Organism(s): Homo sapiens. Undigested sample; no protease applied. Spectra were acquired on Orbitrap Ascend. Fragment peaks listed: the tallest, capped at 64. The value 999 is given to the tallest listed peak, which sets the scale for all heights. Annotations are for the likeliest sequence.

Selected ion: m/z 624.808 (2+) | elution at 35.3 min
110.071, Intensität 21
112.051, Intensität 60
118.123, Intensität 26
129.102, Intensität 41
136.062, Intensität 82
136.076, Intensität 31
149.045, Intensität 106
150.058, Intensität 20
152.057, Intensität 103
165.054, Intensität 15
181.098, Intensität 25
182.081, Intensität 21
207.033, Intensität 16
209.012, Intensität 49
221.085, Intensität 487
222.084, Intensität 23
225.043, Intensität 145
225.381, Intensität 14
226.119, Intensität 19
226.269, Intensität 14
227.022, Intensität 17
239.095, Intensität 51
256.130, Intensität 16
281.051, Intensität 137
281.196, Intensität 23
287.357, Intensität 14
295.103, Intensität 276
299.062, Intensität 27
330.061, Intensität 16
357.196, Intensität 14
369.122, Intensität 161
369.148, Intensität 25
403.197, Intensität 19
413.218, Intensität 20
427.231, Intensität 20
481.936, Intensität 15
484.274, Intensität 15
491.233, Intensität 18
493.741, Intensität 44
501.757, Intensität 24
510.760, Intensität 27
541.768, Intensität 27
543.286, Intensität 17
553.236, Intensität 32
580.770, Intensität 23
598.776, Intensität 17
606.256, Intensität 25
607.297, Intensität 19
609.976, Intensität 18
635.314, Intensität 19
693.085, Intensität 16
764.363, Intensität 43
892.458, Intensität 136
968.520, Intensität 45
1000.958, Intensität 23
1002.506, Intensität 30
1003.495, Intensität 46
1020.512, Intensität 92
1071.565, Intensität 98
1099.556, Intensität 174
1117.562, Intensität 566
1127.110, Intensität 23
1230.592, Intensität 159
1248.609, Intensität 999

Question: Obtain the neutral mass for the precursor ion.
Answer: 1247.601 Da = 2 × (m/z − 1.00728).

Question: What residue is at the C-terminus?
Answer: Methionine, i.e. M.

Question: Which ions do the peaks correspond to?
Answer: precursor (1248.609), y9 (1117.562), b9 (1099.556), y7 (892.458), a9 (1071.565), y8 (1020.512), y8-NH3 (1003.495), b8++ (493.741), y6 (764.363), y8-H2O (1002.506), b9-NH3++ (541.768), y8++ (510.760), y8-H2O++ (501.757), y1 (150.058), y5 (635.314), int. KERE (543.286)

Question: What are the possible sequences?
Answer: MPQKERESIM
Assignment confidence: 0.99

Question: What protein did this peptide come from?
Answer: Eukaryotic initiation factor 4A-III (EIF4A3, P38919), residues 311 to 320.

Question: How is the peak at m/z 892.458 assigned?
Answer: m/z 892.458: y7, the last 7 residues (KERESIM), charge 1+.

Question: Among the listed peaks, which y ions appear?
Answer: y1, y5, y6, y7, y8 and y9.